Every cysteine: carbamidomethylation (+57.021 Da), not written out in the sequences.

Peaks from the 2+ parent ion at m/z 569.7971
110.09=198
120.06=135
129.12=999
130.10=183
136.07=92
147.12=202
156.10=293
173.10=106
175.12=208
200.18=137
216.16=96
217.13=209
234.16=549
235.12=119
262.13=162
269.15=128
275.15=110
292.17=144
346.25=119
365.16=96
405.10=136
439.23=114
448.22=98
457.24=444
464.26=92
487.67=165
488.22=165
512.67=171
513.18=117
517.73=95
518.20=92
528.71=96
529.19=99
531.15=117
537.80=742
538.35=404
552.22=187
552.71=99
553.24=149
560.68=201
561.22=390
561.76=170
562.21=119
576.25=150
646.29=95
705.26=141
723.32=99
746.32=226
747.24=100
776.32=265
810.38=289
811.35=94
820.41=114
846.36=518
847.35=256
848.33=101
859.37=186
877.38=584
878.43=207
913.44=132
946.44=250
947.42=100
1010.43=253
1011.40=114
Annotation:
mz,ion
175.12,y1
262.13,y2
576.25,y6
723.32,y7
810.38,y8
1010.43,y10
216.16,b2
820.41,b8
877.38,b9
859.37,b9-H2O
946.44,b10-H2O
561.22,p-H2O^2
811.35,y8 isotope
878.43,b9 isotope
1011.40,y10 isotope
Ranked matches: {"KSISM(+15.99)SVAGSR": 0.99}
Monoisotopic mass: 1137.5812 Da
Intensity explained: 25%
Cleavages seen: 8 of 10
Protein match: Keratin, type II cytoskeletal 4 (KRT4, P19013)
Position in protein: 59-69
Taxon: Homo sapiens
Observed mass: 1137.580 Da

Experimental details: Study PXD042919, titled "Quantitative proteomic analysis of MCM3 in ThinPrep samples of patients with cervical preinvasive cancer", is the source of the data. The sample is from Homo sapiens. Cleaved with trypsin. Expect fragment mass errors of up to 0.5 m/z.